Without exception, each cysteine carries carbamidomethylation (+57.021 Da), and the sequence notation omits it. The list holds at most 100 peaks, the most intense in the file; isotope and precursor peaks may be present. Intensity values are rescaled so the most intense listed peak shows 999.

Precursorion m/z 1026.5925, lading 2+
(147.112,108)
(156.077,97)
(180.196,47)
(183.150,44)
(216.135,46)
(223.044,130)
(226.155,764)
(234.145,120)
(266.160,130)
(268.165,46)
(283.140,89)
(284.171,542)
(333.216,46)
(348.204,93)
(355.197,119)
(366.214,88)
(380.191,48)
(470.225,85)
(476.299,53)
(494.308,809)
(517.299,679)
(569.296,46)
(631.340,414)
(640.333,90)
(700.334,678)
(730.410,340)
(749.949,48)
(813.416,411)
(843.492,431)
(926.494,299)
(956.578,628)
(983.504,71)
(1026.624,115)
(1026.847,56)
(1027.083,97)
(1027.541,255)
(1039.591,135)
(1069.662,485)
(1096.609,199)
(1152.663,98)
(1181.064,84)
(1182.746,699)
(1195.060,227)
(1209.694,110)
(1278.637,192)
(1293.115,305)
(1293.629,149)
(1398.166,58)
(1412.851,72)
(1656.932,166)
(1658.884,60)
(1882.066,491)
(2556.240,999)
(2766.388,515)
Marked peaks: 147.112: y1, 234.145: y2, 333.216: y3, 517.299: y5, 631.340: y6, 730.410: y7, 843.492: y8, 956.578: y9, 1069.662: y10, 1182.746: y11, 1412.851: y13, 1656.932: y15, 1882.066: y17, 268.165: b3, 640.333: b6, 1096.609: b10, 1209.694: b11, 216.135: y2-H2O, 226.155: int(PK), 355.197: int(PKE), 470.225: int(PKED), 700.334: int(PKEDMV)
Possible peptides: {"GLPKEDMVLILLVNPSVSK": "99%"}
Modified residues: none | Elemental formula: C93H162N22O27S | Precursor mass error: +0.2 ppm | Share of listed intensity explained: 52% | Bonds covered: 14 of 18 | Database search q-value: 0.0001 | From protein: Probable thymidylate kinase (tmk, A0A060HPK4) | Species: Nitrososphaera viennensis | Observed mass: 2051.170 Da | Order not fixed by the main ion series: G1-L2, E5-D6, M7-V8, P15-S16

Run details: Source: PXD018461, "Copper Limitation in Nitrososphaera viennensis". Biological source: Nitrososphaera viennensis EN76. Sample conditions: strain: EN76; material: cells; treatment: copper limitation (TETA chelator); time: 13 days; extract: TRIzol protein extract. Protease: trypsin. Spectra were acquired on Q Exactive Plus. Peaks come from MaxQuant's processed lists, in which most multiply charged fragments are given as 1+.